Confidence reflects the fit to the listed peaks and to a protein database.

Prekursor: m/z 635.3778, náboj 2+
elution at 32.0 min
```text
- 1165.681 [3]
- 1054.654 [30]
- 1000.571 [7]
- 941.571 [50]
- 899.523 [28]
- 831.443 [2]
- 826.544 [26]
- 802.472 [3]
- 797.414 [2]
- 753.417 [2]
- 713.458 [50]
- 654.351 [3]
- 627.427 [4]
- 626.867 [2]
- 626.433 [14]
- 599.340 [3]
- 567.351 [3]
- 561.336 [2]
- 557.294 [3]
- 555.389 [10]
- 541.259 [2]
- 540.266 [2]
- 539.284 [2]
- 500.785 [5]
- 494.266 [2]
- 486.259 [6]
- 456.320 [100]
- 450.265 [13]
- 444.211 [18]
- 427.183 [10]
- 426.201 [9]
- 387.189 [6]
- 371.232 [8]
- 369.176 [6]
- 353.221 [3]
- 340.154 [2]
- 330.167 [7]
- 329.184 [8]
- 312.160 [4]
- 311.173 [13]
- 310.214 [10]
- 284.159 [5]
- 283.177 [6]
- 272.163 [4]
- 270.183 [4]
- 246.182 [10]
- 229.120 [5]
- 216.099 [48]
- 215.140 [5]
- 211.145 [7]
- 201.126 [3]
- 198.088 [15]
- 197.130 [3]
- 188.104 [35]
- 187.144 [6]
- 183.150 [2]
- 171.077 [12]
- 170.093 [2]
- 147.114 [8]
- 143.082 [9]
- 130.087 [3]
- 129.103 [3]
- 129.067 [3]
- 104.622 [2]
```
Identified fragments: y1-H2O 129.10, y1-NH3 130.09, y1 147.11, int(PL-CO) 183.15, int(TL-CO) 187.14, a2 188.10, int(VP) 197.13, b2-H2O 198.09, int(LS) 201.13, int(PL) 211.15, int(TL) 215.14, b2 216.10, int(LD) 229.12, y2 246.18, int(LSA) 272.16, int(VPL) 310.21, b3-H2O 311.17, b3-NH3 312.16, b3 329.18, int(TLD) 330.17, int(LSAV) 371.23, int(DLSA) 387.19, b4-H2O 426.20, b4-NH3 427.18, b4 444.21, y4 456.32, b5-H2O 539.28, b5-NH3 540.27, y5 555.39, b5 557.29, p-NH3^2+ 626.87, y7 713.46, b8-NH3 797.41, y8 826.54, y9 941.57, y10 1054.65
Proposed sequence: NTLDLSAVPLVK
Confidence in the match: almost certain
Molecular formula: C57H100N14O18 | Theoretical neutral mass: 1268.7340 Da | Matched intensity: 77% | Order taken from the database: N1-T2, S6-A7, P9-L10

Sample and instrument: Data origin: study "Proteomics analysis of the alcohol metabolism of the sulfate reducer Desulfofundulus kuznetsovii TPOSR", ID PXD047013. Organism of origin: Desulfofundulus sp. TPOSR. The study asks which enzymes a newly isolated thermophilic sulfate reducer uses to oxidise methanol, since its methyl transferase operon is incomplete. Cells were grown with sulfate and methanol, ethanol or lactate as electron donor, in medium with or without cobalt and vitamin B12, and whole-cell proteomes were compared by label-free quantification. Conditions of this sample: strain: TPOSR (DSM 110707); genome: GCF_011393055.1; material: cells; treatment: lactate (20 mM) as electron donor; time: mid-exponential phase. Digestion of the proteins employed trypsin. The measurements used Orbitrap Exploris 480 as the mass spectrometer and HCD for fragmentation.